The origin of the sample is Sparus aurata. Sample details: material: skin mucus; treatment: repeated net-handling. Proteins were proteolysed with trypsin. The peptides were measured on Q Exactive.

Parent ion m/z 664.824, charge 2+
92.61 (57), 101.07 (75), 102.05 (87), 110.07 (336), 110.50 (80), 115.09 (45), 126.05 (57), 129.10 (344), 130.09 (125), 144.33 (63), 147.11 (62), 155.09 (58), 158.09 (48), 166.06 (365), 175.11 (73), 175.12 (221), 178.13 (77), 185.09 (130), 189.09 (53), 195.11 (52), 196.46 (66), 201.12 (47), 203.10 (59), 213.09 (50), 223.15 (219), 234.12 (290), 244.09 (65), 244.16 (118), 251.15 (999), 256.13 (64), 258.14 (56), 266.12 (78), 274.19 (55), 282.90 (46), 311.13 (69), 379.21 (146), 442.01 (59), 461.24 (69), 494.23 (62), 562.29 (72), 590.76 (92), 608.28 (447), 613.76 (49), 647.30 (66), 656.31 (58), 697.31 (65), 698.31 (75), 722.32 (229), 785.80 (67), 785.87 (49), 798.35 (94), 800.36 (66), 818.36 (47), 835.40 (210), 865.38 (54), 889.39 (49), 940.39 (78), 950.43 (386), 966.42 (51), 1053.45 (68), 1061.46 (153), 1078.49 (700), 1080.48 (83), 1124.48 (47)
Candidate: LHQDIC(+57.02)TASQR
Match confidence: almost certain
Intensity explained: 55% | Cleavages seen: 8 of 10 | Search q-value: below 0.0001 | Source protein: Oxysterol-binding protein (LOC115575913, A0A671TXE6) | Protein positions: 373-383 | Taxon: Sparus aurata | Neutral mass: 1327.633 Da | Residues whose order the peaks leave open: A8-Q10
Peaks accounted for: 101.07 Imm-Q, 110.07 Imm-H, 158.09 y1-NH3, 175.12 y1, 223.15 a2, 244.09 int QD, 251.15 b2, 266.12 int HQ, 379.21 b3, 461.24 y4, 494.23 b4, 562.29 y5, 608.28 y10++, 656.31 precursor-NH3++, 722.32 y6, 835.40 y7, 950.43 y8, 1061.46 y9-NH3, 1078.49 y9